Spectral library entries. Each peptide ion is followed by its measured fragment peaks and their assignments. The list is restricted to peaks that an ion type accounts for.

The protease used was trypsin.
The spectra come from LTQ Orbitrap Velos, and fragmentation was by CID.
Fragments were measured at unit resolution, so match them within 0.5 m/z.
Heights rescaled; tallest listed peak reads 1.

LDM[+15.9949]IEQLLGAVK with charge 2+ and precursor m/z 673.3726
374.30; 0.41 y(4)
376.19; 0.15 b(3)
487.38; 0.26 y(5)
489.20; 0.21 b(4)
559.36; 0.39 y(10)++
583.37; 0.16 y(6)-NH3
600.43; 0.24 y(6)
664.16; 1.00 precursor-H2O++
728.47; 0.21 y(7)
746.35; 0.19 b(6)
857.58; 0.67 y(8)
858.51; 0.29 y(8) M+1
970.59; 0.37 y(9)
971.79; 0.25 y(9) M+1
972.57; 0.39 b(8)
973.54; 0.16 b(8) M+1
1011.50; 0.18 b(9)-H2O
1100.66; 0.25 b(10)
1199.64; 0.20 b(11)
Probability: 99%

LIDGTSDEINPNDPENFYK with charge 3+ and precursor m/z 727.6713
310.14; 0.03 y(2)
562.46; 1.00 y(9)++
571.40; 0.03 y(4)
619.26; 0.16 y(10)++
692.98; 0.12 b(13)++
702.47; 0.05 b(7)
797.48; 0.31 y(6)
798.44; 0.12 y(6) M+1
831.47; 0.12 b(8)
912.58; 0.12 y(7)
913.61; 0.07 y(7) M+1
926.56; 0.04 b(9)-H2O
936.83; 0.15 b(17)++
944.53; 0.12 b(9)
945.54; 0.09 b(9) M+1
978.18; 0.18 y(17)++
1026.56; 0.04 y(8)
1058.62; 0.39 b(10)
1059.63; 0.17 b(10) M+1
1106.62; 0.04 y(9)-NH3
1123.65; 0.19 y(9)
1124.64; 0.08 y(9) M+1
1384.71; 0.03 b(13)
Probability: 99%

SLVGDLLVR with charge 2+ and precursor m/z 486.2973
173.06; 0.24 a(2)
175.18; 0.03 y(1)
201.07; 0.24 b(2)
274.24; 0.09 y(2)
300.13; 0.15 b(3)
357.25; 0.03 b(4)
386.26; 0.26 y(7)++
387.32; 0.06 y(3)
472.28; 0.04 b(5)
477.39; 0.09 precursor-H2O++
500.39; 0.05 y(4)
567.39; 0.02 b(6)-H2O
585.30; 0.03 b(6)
615.40; 0.06 y(5)
672.43; 0.70 y(6)
673.42; 0.10 y(6) M+1
680.45; 0.03 b(7)-H2O
698.43; 0.09 b(7)
771.51; 1.00 y(7)
772.51; 0.18 y(7) M+1
779.60; 0.02 b(8)-H2O
797.54; 0.05 b(8)
798.62; 0.01 b(8) M+1
Probability: 99%

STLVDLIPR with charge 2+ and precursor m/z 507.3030
189.10; 0.07 b(2)
272.09; 0.53 y(2)
284.10; 0.26 b(3)-H2O
302.09; 0.15 b(3)
373.23; 0.10 a(4)
385.20; 0.28 y(3)
386.19; 0.05 y(3) M+1
401.26; 0.39 b(4)
402.29; 0.04 b(4) M+1
413.37; 0.30 y(7)++
516.31; 0.04 b(5)
611.34; 0.04 b(6)-H2O
613.41; 1.00 y(5)
614.47; 0.24 y(5) M+1
629.38; 0.25 b(6)
630.40; 0.05 b(6) M+1
712.46; 0.52 y(6)
713.44; 0.13 y(6) M+1
724.38; 0.15 b(7)-H2O
725.49; 0.03 b(7)-H2O M+1
742.48; 0.38 b(7)
743.49; 0.07 b(7) M+1
825.58; 0.28 y(7)
826.48; 0.07 y(7) M+1
Probability: 99%